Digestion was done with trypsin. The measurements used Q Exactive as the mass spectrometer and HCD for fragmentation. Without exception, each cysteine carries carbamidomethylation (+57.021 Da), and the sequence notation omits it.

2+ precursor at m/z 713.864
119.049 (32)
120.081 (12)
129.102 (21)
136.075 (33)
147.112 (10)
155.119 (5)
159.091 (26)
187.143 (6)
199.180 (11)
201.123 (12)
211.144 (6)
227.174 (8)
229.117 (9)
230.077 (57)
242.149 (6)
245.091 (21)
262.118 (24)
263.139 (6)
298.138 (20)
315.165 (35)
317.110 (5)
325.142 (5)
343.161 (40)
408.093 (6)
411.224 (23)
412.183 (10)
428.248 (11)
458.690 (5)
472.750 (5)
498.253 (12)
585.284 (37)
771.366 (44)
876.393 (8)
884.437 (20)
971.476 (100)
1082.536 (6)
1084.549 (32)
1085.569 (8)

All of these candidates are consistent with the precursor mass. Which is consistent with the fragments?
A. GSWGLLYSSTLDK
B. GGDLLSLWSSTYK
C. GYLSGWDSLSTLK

B fits best.

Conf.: 99%
Peak identities:
m/z 147.112: y1 +K
m/z 411.224: y3 +TY
m/z 498.253: y4 +S
m/z 585.284: y5 +S
m/z 771.366: y6 +W
m/z 884.437: y7 +L
m/z 971.476: y8 +S
m/z 1084.549: y9 +L
m/z 230.077: b3 +GGD
m/z 343.161: b4 +L
m/z 129.102: y1-H2O
m/z 315.165: a4
m/z 199.180: internal LL-CO
m/z 201.123: internal LS
m/z 227.174: internal LL
m/z 229.117: internal DL
m/z 136.075: immonium Y
m/z 159.091: immonium W